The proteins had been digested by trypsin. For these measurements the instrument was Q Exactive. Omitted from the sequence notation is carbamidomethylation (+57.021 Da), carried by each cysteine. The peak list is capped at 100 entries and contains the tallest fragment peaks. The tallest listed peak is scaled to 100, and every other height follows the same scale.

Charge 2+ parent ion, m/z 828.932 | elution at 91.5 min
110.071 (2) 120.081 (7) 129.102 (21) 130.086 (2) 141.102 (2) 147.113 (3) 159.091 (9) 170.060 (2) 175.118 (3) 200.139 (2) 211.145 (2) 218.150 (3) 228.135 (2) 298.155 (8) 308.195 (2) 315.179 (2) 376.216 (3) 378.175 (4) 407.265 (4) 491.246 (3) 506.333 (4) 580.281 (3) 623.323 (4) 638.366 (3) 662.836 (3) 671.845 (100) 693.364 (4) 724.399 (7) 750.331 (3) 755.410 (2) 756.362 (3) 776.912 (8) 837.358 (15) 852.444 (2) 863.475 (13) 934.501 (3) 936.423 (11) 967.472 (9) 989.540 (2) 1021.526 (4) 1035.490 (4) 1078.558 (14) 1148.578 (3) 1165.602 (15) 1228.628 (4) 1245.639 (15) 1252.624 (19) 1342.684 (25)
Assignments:
y1	147.113
y2	218.150
y4	376.216
y5	491.246
y8	750.331
y9	837.358
y10	936.423
y11	1035.490
y12	1148.578
y13	1245.639
y13 2+	623.323
y14	1342.684
y14 2+	671.845
b2	315.179
y1-H2O	129.102
y1-NH3	130.086
y2-H2O	200.139
y13-NH3	1228.628
y14-H2O 2+	662.836
y15-NH3 2+	756.362
b2-NH3	298.155
internal PL	211.145
internal PPL	308.195
internal PPLV	407.265
internal PPLVV	506.333
imm W	159.091
Assignment: KWPPLVVSGSDDGTAK
Match confidence: almost certain, 99%
PTMs: none | Formula: C74H117N19O24 | Bonds covered: 11 of 15 | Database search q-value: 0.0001 | Precursor neutral mass: 1655.849 Da | Order not fixed by the main ion series: K1-W2, G9-D11, G13-T14